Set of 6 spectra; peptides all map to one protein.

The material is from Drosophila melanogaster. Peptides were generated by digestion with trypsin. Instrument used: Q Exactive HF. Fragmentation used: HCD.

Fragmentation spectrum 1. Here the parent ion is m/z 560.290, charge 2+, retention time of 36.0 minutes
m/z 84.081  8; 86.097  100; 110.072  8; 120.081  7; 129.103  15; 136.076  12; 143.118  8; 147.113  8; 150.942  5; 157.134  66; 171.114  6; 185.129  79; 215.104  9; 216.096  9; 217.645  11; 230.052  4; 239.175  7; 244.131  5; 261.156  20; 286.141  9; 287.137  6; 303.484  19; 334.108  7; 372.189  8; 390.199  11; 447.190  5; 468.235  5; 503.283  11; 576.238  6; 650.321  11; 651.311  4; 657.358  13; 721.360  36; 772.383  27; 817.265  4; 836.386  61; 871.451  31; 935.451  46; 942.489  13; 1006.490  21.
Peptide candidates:
1. LAVDAM[+15.9949]LENK [0.99]
Labelled peaks: 147.113 y1, 261.156 y2, 390.199 y3, 503.283 y4, 650.321 y5, 721.360 y6, 836.386 y7, 935.451 y8, 468.235 y8 2+, 1006.490 y9, 185.129 b2, 129.103 y1-H2O, 244.131 y2-NH3, 372.189 y3-H2O, 657.358 y6-CH4SO, 772.383 y7-CH4SO, 871.451 y8-CH4SO, 942.489 y9-CH4SO, 157.134 a2, 143.118 int(AV-CO), 171.114 int(AV), 215.104 int(VD), 286.141 int(AVD), 334.108 int(DAM[+15.9949]), 447.190 int(DAM[+15.9949]L), 84.081 immonium K-NH3, 86.097 immonium L/I

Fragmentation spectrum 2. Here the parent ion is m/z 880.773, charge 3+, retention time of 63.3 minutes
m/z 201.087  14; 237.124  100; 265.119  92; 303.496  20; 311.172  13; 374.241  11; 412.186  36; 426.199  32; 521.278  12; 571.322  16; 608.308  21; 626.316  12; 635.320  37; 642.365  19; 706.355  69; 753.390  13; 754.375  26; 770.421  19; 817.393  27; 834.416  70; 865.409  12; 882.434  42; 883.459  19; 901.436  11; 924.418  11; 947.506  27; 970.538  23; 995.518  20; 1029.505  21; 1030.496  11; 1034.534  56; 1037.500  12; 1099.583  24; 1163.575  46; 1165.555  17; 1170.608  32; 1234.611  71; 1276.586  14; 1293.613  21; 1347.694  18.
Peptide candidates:
1. TYFPVNDSLQQIAESLQANM[+15.9949]QVK [0.99]
Labelled peaks: 374.241 y3, 521.278 y4, 635.320 y5, 706.355 y6, 834.416 y7, 947.506 y8, 1034.534 y9, 1163.575 y10, 1234.611 y11, 1347.694 y12, 265.119 b2, 412.186 b3, 608.308 b5, 924.418 b8, 1037.500 b9, 1165.555 b10, 1293.613 b11, 571.322 y5-CH4SO, 770.421 y7-CH4SO, 817.393 y7-NH3, 970.538 y9-CH4SO, 1099.583 y10-CH4SO, 1170.608 y11-CH4SO, 1276.586 b11-NH3, 237.124 a2, 201.087 int(AE), 311.172 int(PVN), 426.199 int(PVND), 626.316 int(PVNDSL)

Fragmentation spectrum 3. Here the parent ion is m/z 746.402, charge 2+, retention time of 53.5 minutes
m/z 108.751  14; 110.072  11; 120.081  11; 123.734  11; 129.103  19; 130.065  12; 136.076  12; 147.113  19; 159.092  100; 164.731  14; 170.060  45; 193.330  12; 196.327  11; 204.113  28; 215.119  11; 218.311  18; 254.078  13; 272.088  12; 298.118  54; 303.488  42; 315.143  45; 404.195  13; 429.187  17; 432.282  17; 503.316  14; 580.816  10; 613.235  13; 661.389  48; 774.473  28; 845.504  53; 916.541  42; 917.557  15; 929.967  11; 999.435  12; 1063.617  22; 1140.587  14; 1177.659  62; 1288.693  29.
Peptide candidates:
1. WQNFAAISAASVVK [0.99]
Labelled peaks: 147.113 y1, 432.282 y4, 503.316 y5, 661.389 y7, 774.473 y8, 845.504 y9, 916.541 y10, 1063.617 y11, 1177.659 y12, 315.143 b2, 429.187 b3, 129.103 y1-H2O, 580.816 y12-NH3 2+, 1288.693 y13-NH3, 298.118 b2-NH3, 404.195 int(NFAA), 120.081 immonium F, 159.092 immonium W

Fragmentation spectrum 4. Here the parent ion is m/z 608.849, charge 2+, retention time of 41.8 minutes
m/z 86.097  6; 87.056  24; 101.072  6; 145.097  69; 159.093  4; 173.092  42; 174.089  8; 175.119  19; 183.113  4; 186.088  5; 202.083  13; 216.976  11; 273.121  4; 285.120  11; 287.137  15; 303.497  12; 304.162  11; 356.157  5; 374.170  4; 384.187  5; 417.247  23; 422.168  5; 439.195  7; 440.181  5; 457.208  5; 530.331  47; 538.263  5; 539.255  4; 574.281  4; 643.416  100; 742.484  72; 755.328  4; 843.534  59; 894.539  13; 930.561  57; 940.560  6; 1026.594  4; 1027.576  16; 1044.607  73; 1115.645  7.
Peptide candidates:
1. TANSTVILIER [0.99]
Labelled peaks: 175.119 y1, 304.162 y2, 417.247 y3, 530.331 y4, 643.416 y5, 742.484 y6, 843.534 y7, 930.561 y8, 1044.607 y9, 1115.645 y10, 173.092 b2, 287.137 b3, 374.170 b4, 574.281 b6, 1026.594 y9-H2O, 1027.576 y9-NH3, 356.157 b4-H2O, 457.208 b5-H2O, 145.097 a2, 174.089 int(NS-CO), 186.088 int(AN), 202.083 int(NS), 273.121 int(ANS), 86.097 immonium L/I, 87.056 immonium N

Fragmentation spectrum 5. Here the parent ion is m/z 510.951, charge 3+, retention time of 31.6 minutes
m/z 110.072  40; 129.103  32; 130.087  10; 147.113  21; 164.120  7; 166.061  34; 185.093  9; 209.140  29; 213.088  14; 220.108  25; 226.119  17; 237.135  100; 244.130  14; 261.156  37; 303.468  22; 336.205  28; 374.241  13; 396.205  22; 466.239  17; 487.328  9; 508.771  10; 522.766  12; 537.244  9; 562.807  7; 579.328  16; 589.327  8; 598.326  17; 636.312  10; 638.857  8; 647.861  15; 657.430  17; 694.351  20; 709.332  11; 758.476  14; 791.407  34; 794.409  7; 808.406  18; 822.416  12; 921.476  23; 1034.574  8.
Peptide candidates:
1. VHVAGGDHTGIIINK [0.99]
Labelled peaks: 147.113 y1, 261.156 y2, 374.241 y3, 487.328 y4, 657.430 y6, 758.476 y7, 562.807 y11 2+, 598.326 y12 2+, 647.861 y13 2+, 237.135 b2, 336.205 b3, 636.312 b7, 522.766 b11 2+, 129.103 y1-H2O, 130.087 y1-NH3, 244.130 y2-NH3, 589.327 y12-H2O 2+, 638.857 y13-H2O 2+, 209.140 a2, 110.072 immonium H

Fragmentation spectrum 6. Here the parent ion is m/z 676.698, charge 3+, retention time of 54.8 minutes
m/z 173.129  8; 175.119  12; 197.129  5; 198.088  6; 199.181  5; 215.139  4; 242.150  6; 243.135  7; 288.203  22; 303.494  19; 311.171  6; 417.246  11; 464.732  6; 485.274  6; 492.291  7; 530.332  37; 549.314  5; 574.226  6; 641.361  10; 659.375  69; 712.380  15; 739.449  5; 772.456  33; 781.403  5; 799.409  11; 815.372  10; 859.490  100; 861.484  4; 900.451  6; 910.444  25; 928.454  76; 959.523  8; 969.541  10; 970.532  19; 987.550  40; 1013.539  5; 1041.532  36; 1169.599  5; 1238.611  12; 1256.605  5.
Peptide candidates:
1. LLQHGYSEIQSIEIELR [0.99]
Labelled peaks: 175.119 y1, 288.203 y2, 417.246 y3, 530.332 y4, 659.375 y5, 772.456 y6, 859.490 y7, 987.550 y8, 492.291 b4, 549.314 b5, 712.380 b6, 799.409 b7, 928.454 b8, 464.732 b8 2+, 1041.532 b9, 1169.599 b10, 1256.605 b11, 641.361 y5-H2O, 969.541 y8-H2O, 970.532 y8-NH3, 485.274 y8-H2O 2+, 781.403 b7-H2O, 910.444 b8-H2O, 1238.611 b11-H2O, 199.181 a2, 1013.539 a9, 215.139 int(EI-CO), 242.150 int(LQ), 243.135 int(EI)

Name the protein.
Uncharacterized protein, isoform G (Dmel\CG12065, A0A6H2EDG9).

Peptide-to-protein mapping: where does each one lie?
TANSTVILIER (91-101), VHVAGGDHTGIIINK (111-125), LLQHGYSEIQSIEIELR (208-224), LAVDAMLENK (387-396), TYFPVNDSLQQIAESLQANMQVK (531-553), WQNFAAISAASVVK (681-694).

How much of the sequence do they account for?
They account for 90 of the protein's 706 residues (13%).